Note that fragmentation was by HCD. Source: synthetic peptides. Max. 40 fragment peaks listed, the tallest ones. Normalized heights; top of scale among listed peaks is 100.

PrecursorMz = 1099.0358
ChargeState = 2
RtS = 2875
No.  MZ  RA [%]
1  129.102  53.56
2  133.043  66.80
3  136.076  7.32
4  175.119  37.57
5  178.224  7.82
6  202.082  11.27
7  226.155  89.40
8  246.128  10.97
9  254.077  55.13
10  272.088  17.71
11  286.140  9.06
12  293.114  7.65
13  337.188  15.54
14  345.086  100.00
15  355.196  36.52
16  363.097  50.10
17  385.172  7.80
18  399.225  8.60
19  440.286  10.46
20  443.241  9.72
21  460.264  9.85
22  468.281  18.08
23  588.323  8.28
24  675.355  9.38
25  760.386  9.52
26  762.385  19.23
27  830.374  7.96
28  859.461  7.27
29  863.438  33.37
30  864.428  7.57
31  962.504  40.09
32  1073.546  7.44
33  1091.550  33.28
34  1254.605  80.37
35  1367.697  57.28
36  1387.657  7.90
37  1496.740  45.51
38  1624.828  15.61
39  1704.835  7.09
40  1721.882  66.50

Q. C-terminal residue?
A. Arginine (R)

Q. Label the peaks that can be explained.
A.
  175.119 y1 +R
  460.264 y3 +WV
  588.323 y4 +Q
  675.355 y5 +S
  762.385 y6 +S
  863.438 y7 +T
  962.504 y8 +V
  1091.550 y9 +E
  1254.605 y10 +Y
  1367.697 y11 +I
  1496.740 y12 +E
  1624.828 y13 +K
  1721.882 y14 +P
  363.097 b3 +DSC[Carbamidomethyl]
  830.374 b7
  443.241 y3-NH3
  1073.546 y9-H2O
  1704.835 y14-NH3
  345.086 b3-H2O
  226.155 int(PK)
  293.114 int(YE)
  337.188 int(PKE-H2O)
  355.196 int(PKE)
  468.281 int(LPKE)
  760.386 int(PKEIYE)
  133.043 immonium C(cam)
  136.076 immonium Y

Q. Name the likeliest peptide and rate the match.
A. DSC[Carbamidomethyl]LPKEIYEVTSSQWVR, very strong